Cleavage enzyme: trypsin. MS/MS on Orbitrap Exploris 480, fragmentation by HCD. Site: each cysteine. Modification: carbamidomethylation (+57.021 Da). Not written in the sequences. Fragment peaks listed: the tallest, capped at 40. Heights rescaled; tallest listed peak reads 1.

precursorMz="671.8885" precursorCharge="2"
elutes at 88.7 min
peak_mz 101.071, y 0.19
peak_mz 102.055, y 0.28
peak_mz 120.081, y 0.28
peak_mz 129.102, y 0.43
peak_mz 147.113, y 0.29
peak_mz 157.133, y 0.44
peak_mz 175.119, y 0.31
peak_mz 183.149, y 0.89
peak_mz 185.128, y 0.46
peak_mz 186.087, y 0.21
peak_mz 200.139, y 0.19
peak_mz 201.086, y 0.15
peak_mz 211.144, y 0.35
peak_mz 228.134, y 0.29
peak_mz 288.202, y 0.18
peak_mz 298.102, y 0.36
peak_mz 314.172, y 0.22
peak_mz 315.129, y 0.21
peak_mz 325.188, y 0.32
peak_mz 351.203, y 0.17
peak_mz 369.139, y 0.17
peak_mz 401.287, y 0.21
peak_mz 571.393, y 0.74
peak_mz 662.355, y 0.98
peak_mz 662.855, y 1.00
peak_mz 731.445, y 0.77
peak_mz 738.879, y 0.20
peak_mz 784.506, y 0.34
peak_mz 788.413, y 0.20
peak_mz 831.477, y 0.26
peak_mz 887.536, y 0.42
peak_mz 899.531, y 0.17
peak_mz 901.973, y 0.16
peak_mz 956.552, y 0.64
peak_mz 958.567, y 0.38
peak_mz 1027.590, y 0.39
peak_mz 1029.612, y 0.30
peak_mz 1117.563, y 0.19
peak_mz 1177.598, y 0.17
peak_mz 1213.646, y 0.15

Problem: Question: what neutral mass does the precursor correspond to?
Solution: 1341.762 Da, where the mass equals 2 times (m/z − 1.00728).

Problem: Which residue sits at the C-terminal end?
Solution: Lysine, symbol K.

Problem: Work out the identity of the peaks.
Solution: [(102.055, "immonium E"), (120.081, "immonium F"), (129.102, "y1-H2O"), (147.113, "y1"), (157.133, "a2"), (185.128, "b2"), (228.134, "AGV internal"), (314.172, "b3"), (325.188, "AGVP internal"), (351.203, "y3"), (731.445, "y7"), (887.536, "y9"), (958.567, "y10"), (1029.612, "y11")]

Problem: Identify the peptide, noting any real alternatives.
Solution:
  ALEAAGVPAVIFGK	99%